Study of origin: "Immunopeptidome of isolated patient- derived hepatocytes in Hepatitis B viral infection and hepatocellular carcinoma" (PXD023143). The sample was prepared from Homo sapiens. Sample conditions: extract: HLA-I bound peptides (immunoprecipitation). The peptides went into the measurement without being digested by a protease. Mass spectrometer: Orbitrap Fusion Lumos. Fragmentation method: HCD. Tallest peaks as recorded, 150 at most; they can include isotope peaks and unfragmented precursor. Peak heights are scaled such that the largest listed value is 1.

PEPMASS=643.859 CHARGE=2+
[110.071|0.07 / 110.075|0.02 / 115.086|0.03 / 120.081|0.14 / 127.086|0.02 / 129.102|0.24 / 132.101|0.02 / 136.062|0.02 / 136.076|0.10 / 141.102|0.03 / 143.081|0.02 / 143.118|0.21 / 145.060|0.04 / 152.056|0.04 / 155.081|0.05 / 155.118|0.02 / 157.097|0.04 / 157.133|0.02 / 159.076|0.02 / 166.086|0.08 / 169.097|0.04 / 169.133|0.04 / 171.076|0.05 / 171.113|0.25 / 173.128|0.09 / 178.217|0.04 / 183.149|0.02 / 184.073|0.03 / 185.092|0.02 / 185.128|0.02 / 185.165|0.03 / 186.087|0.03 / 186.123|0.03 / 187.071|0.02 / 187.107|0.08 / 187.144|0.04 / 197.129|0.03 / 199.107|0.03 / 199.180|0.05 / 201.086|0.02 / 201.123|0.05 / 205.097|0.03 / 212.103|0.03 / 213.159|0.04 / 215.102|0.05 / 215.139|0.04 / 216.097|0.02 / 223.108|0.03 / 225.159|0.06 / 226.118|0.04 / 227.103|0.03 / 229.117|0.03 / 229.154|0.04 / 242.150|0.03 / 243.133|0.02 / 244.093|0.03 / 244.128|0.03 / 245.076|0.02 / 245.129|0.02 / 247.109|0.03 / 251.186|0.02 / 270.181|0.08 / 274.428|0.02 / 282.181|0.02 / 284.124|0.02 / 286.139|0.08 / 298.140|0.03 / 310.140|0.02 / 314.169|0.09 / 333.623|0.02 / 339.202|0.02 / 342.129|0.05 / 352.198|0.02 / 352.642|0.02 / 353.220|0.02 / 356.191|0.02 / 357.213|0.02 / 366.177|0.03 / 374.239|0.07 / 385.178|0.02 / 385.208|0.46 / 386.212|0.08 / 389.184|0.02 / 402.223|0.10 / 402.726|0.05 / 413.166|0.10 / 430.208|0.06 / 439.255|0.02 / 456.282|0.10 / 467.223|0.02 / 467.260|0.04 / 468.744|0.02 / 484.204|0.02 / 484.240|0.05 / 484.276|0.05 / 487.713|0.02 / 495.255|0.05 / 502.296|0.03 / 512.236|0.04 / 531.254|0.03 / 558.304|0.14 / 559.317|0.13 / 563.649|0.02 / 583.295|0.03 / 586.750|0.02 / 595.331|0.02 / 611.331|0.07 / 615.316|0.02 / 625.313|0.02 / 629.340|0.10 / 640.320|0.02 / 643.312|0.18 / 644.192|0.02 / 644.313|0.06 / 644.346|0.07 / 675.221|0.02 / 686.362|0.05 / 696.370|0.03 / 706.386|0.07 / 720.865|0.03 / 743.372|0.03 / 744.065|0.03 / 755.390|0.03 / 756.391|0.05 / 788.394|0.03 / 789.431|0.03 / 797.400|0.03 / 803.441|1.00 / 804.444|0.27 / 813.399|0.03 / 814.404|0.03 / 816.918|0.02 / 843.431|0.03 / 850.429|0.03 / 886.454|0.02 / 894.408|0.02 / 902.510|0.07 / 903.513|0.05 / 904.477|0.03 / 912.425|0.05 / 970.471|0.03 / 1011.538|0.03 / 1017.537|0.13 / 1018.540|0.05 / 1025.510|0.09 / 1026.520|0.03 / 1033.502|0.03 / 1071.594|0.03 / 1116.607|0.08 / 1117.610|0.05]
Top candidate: AVVDVPFGGAKAGV (confidence 99%)
PTMs: none | Theoretical neutral mass: 1285.7030 Da | Bond coverage: 8 of 13 | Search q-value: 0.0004 | Precursor neutral mass: 1285.703 Da
Explained peaks: 120.081 immonium F, 143.118 a2, 157.097 y2-H2O, 169.133 internal VP-CO, 171.113 b2, 186.087 internal GGA, 187.107 internal VD-CO, 197.129 internal VP, 205.097 internal FG, 215.102 internal VD, 245.129 internal PF, 270.181 b3, 314.169 internal VVD, 357.213 y4-NH3, 374.239 y4, 385.208 b4, 386.212 b4 iso1, 402.223 y9 2+, 402.726 y9 2+ iso1, 430.208 internal PFGGA, 456.282 a5, 484.276 b5, 502.296 y6, 558.304 internal PFGGAK, 559.317 y7, 706.386 y8, 803.441 y9, 804.444 y9 iso1, 902.510 y10, 903.513 y10 iso1, 1017.537 y11, 1018.540 y11 iso1, 1116.607 y12, 1117.610 y12 iso1